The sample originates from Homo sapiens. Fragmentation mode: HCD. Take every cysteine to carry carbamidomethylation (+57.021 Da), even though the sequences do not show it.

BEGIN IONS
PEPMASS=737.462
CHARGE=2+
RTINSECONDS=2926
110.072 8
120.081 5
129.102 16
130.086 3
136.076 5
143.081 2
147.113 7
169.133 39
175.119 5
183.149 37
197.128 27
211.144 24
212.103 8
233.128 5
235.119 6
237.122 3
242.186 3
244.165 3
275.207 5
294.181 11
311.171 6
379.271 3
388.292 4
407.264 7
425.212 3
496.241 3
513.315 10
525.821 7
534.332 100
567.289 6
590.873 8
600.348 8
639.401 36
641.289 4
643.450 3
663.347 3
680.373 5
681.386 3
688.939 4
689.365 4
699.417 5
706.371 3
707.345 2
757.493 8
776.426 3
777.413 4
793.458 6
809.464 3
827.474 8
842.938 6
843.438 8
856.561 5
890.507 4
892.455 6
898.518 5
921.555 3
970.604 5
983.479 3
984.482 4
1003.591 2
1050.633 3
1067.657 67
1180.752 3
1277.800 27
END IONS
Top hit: PVPLPNVNAAILKK
How sure: 0.99
PTMs: none; Bond coverage: 11 of 13; From protein: S-phase kinase-associated protein 1 (SKP1, P63208); Protein positions: 44-57; Species: Homo sapiens; Order taken from the database: A9-I11
Peak labels:
- 129.102: y1-18
- 130.086: y1-17
- 143.081: int. AA
- 147.113: y1
- 169.133: a2
- 183.149: int. PL-28
- 197.128: b2
- 211.144: int. PL
- 212.103: int. PN
- 242.186: int. LK
- 275.207: y2
- 294.181: b3
- 311.171: int. PNV
- 379.271: a4
- 388.292: y3
- 407.264: b4
- 425.212: int. PNVN
- 525.821: y10-17^2
- 534.332: y10^2
- 567.289: int. PNVNAA
- 590.873: y11^2
- 600.348: b6-18
- 639.401: y12^2
- 643.450: y6
- 688.939: y13^2
- 699.417: b7-18
- 757.493: y7
- 856.561: y8
- 970.604: y9
- 1050.633: y10-17
- 1067.657: y10
- 1277.800: y12